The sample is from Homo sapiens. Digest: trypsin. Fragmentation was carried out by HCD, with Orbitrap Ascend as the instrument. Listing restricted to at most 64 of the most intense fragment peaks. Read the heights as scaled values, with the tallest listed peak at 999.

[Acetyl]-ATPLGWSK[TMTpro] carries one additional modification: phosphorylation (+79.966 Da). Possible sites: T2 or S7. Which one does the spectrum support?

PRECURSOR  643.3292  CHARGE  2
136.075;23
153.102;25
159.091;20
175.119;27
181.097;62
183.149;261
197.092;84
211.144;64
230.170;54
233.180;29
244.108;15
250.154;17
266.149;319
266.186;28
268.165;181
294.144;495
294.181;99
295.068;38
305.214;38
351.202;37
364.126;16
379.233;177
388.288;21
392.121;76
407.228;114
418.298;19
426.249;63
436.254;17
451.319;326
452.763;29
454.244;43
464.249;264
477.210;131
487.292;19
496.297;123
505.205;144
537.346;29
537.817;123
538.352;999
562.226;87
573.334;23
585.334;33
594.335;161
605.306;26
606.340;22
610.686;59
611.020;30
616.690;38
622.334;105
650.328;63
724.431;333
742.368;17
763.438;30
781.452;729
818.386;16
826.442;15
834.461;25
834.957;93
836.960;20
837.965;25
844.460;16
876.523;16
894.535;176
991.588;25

Putting the modification on T2 matches y2 at 538.352, y3 at 724.431 and y4 at 781.452; putting it on S7 does not. T2 carries the modification: [Acetyl]-AT[Phospho]PLGWSK[TMTpro].

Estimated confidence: 99%
Annotation: Imm-W = 159.091, int(PL-CO) = 183.149, b2-H3PO4 = 197.092, int(PL) = 211.144, int(GW) = 244.108, int(PLG) = 268.165, b3-H3PO4 = 294.144, b2 = 295.068, tag ion = 305.214, a3 = 364.126, b3 = 392.121, b4-H3PO4 = 407.228, y1 = 451.319, int(PLGW) = 454.244, b5-H3PO4 = 464.249, a4 = 477.210, y6-H2O^2 = 487.292, y6^2 = 496.297, b4 = 505.205, y7-H3PO4^2 = 537.817, y2 = 538.352, b5 = 562.226, prec-H3PO4^2 = 594.335, b6-H3PO4 = 650.328, y3 = 724.431, y4-H2O = 763.438, y4 = 781.452, y5-H2O = 876.523, y5 = 894.535, y6 = 991.588